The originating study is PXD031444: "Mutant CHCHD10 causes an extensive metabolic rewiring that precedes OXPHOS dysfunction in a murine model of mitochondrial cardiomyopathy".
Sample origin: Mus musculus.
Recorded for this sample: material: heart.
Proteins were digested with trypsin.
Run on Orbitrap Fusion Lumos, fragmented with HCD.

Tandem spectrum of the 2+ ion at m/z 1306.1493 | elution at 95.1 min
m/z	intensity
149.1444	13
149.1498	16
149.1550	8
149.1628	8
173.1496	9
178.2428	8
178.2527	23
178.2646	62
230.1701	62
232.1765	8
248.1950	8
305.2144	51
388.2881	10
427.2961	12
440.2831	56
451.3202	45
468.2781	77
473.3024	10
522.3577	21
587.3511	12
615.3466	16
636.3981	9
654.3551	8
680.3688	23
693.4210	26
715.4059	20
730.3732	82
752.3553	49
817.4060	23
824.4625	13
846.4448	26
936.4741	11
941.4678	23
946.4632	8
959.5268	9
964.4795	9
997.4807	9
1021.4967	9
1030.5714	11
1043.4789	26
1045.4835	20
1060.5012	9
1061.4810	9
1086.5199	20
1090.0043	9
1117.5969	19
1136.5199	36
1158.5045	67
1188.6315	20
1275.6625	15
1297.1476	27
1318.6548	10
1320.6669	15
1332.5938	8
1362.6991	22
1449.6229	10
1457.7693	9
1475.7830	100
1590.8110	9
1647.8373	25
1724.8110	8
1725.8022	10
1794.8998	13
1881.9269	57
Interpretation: not identified